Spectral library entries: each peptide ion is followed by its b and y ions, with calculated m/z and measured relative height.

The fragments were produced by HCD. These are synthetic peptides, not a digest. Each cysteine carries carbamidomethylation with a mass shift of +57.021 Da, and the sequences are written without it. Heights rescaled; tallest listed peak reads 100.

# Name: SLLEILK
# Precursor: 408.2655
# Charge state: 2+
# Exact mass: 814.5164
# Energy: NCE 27
│ mass │ abundance (%) │ annotation │
│ 147.113 │ 8 │ y1 │
│ 201.123 │ 33 │ b2 │
│ 260.197 │ 22 │ y2 │
│ 308.207 │ 4 │ y5 2+ │
│ 314.207 │ 3 │ b3 │
│ 364.749 │ 3 │ y6 2+ │
│ 373.281 │ 18 │ y3 │
│ 443.250 │ 1 │ b4 │
│ 502.324 │ 22 │ y4 │
│ 615.408 │ 100 │ y5 │
│ 728.492 │ 3 │ y6 │

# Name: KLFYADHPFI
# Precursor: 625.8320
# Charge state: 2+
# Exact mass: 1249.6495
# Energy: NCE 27
│ mass │ abundance (%) │ annotation │
│ 132.102 │ 2 │ y1 │
│ 242.186 │ 17 │ b2 │
│ 279.170 │ 14 │ y2 │
│ 376.223 │ 72 │ y3 │
│ 389.255 │ 11 │ b3 │
│ 438.224 │ 16 │ b7 2+ │
│ 486.751 │ 11 │ b8 2+ │
│ 513.282 │ 12 │ y4 │
│ 552.318 │ 5 │ b4 │
│ 560.285 │ 31 │ b9 2+ │
│ 623.355 │ 5 │ b5 │
│ 628.309 │ 7 │ y5 │
│ 699.346 │ 17 │ y6 │
│ 738.382 │ 12 │ b6 │
│ 862.409 │ 32 │ y7 │
│ 875.441 │ 92 │ b7 │
│ 972.494 │ 3 │ b8 │
│ 1009.478 │ 100 │ y8 │
│ 1122.562 │ 46 │ y9 │

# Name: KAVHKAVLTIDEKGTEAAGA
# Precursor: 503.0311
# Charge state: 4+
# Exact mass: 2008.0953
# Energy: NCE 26
│ mass │ abundance (%) │ annotation │
│ 147.076 │ 100 │ y2 │
│ 200.139 │ 1 │ b2 │
│ 218.114 │ 12 │ y3 │
│ 282.684 │ 1 │ b5 2+ │
│ 289.151 │ 1 │ y4 │
│ 299.208 │ 2 │ b3 │
│ 318.203 │ 2 │ b6 2+ │
│ 367.737 │ 7 │ b7 2+ │
│ 424.279 │ 20 │ b8 2+ │
│ 436.267 │ 7 │ b4 │
│ 474.803 │ 18 │ b9 2+ │
│ 531.345 │ 18 │ b10 2+ │
│ 564.362 │ 2 │ b5 │
│ 574.325 │ 21 │ b16 3+ │
│ 588.859 │ 11 │ b11 2+ │
│ 598.004 │ 57 │ b17 3+ │
│ 621.683 │ 22 │ b18 3+ │
│ 640.690 │ 12 │ b19 3+ │
│ 653.380 │ 6 │ b12 2+ │
│ 717.427 │ 3 │ b13 2+ │
│ 734.467 │ 3 │ b7 │
│ 796.462 │ 1 │ b15 2+ │
│ 847.551 │ 2 │ b8 │
│ 860.983 │ 5 │ b16 2+ │
│ 896.502 │ 13 │ b17 2+ │
│ 948.599 │ 2 │ b9 │
│ 1061.683 │ 1 │ b10 │

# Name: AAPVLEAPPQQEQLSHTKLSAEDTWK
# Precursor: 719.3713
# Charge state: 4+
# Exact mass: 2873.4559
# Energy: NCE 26
│ mass │ abundance (%) │ annotation │
│ 143.081 │ 2 │ b2 │
│ 147.113 │ 2 │ y1 │
│ 240.134 │ 4 │ b3 │
│ 333.192 │ 1 │ y2 │
│ 339.203 │ 6 │ b4 │
│ 434.240 │ 3 │ y3 │
│ 452.287 │ 3 │ b5 │
│ 539.282 │ 1 │ y9 2+ │
│ 549.267 │ 1 │ y4 │
│ 581.329 │ 4 │ b6 │
│ 634.318 │ 2 │ y16 3+ │
│ 652.366 │ 4 │ b7 │
│ 658.336 │ 2 │ y11 2+ │
│ 678.309 │ 1 │ y5 │
│ 701.852 │ 7 │ y12 2+ │
│ 709.355 │ 3 │ y18 3+ │
│ 741.706 │ 100 │ y19 3+ │
│ 749.346 │ 3 │ y6 │
│ 758.394 │ 4 │ y13 2+ │
│ 765.385 │ 20 │ y20 3+ │
│ 808.399 │ 4 │ y21 3+ │
│ 814.415 │ 2 │ b23 3+ │
│ 822.423 │ 9 │ y14 2+ │
│ 836.378 │ 4 │ y7 │
│ 846.094 │ 15 │ y22 3+ │
│ 879.117 │ 2 │ y23 3+ │
│ 886.944 │ 12 │ y15 2+ │
│ 911.468 │ 4 │ y24 3+ │
│ 949.463 │ 4 │ y8 │
│ 950.974 │ 15 │ y16 2+ │
│ 1015.003 │ 2 │ y17 2+ │
│ 1063.529 │ 15 │ y18 2+ │
│ 1077.557 │ 1 │ y9 │
│ 1112.056 │ 17 │ y19 2+ │
│ 1147.574 │ 4 │ y20 2+ │
│ 1212.095 │ 2 │ y21 2+ │
│ 1268.638 │ 1 │ y22 2+ │